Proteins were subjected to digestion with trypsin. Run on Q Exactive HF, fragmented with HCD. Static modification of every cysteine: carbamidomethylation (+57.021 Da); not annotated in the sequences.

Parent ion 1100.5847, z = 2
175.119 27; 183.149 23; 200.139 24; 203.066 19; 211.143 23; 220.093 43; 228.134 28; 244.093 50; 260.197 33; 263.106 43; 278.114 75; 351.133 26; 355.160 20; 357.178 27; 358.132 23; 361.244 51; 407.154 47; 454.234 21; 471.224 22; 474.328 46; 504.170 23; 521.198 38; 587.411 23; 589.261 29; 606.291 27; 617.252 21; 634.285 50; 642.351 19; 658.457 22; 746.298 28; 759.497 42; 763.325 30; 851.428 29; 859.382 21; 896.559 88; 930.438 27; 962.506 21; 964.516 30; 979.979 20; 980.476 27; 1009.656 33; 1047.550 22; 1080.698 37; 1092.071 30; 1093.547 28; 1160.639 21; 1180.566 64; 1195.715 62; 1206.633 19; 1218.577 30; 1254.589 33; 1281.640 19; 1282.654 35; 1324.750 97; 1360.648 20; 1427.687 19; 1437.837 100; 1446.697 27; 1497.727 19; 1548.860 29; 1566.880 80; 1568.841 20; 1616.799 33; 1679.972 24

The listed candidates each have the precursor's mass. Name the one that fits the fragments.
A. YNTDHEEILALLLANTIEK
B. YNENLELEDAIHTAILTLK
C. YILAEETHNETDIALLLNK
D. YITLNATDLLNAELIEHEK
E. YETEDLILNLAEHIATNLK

B, YNENLELEDAIHTAILTLK.

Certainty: 90%
Peaks accounted for: 1437.837 [y13], 1324.750 [y12], 896.559 [y8], 1566.880 [y14], 278.114 [b2], 1195.715 [y11], 361.244 [y3], 244.093 [internal NE], 634.285 [b5], 407.154 [b3], 474.328 [y4], 759.497 [y7], 521.198 [b4], 1080.698 [y10], 1009.656 [y9], 260.197 [y2], 763.325 [b6], 1092.071 [precursor-NH3(2+)], 1548.860 [y14-H2O], 746.298 [b6-NH3], 228.134 [internal NL], 606.291 [a5], 357.178 [internal ENL], 200.139 [internal NL-CO], 1679.972 [y15], 504.170 [b4-NH3], 587.411 [y5], 471.224 [internal NENL], 658.457 [y6], 617.252 [b5-NH3], 859.382 [b7-NH3]
Probable co-eluting peptide: DVGTVIGIDLGTTYSCVGVFK (2+, m/z 1101.07): 642.351 [b7], 1218.577 [y11], 1446.697 [y13], 1616.799 [y15]